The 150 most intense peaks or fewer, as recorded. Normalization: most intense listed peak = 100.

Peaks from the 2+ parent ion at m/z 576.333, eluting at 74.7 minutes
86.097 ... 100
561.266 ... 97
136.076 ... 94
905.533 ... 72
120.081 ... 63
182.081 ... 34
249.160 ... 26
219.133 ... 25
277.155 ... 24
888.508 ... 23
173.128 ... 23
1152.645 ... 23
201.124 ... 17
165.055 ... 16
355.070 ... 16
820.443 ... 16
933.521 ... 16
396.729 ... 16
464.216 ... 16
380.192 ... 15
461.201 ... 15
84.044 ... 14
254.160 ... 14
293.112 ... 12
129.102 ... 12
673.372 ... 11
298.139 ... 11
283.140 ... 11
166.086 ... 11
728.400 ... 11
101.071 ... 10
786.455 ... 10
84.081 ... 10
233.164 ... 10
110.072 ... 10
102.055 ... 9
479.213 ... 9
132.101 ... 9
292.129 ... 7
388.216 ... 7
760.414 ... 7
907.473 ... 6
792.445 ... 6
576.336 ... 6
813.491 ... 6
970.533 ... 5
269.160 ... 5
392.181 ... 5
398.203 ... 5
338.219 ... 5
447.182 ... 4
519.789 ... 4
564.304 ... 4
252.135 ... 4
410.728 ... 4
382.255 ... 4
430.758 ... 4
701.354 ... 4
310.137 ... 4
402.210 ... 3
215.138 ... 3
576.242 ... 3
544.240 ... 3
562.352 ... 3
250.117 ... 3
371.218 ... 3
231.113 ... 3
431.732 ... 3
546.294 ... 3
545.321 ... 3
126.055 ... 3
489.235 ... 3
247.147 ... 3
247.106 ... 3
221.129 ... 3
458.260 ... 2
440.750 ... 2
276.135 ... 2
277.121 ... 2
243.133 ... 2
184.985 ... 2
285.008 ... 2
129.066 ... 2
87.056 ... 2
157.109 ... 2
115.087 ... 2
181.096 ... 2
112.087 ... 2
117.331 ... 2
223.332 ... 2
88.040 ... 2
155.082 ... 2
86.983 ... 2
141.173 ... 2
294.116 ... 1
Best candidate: RPKYQFLSL (almost certain, 99%)
Modifications: none
Chemical formula: C55H86N14O13
Calculated monoisotopic mass: 1150.6499 Da
Intensity explained: 44%
Bonds covered: 7 of 8
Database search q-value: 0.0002
Measured neutral mass: 1150.651 Da
Order not shown by the fragments: R1-P2
Peak assignments: 84.044 -> imm Q-17, 84.081 -> imm K-17, 86.097 -> imm L/I, 101.071 -> imm Q, 112.087 -> imm R-17, 120.081 -> imm F, 132.101 -> y1, 136.076 -> imm Y, 201.124 -> y2-18, 219.133 -> y2, 254.160 -> b2, 382.255 -> b3, 402.210 -> b6-17(2+), 410.728 -> b6(2+), 440.750 -> y7-18(2+), 458.260 -> b7-18(2+), 545.321 -> b4, 673.372 -> b5, 792.445 -> a6, 820.443 -> b6, 905.533 -> a7, 933.521 -> b7

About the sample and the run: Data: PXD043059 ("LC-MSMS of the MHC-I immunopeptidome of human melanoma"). Material from Homo sapiens was analysed. Conditions of this sample: extract: MHC class I immunoprecipitated peptides. Note that the peptides were measured with no protease digestion. Acquisition instrument: orbitrap.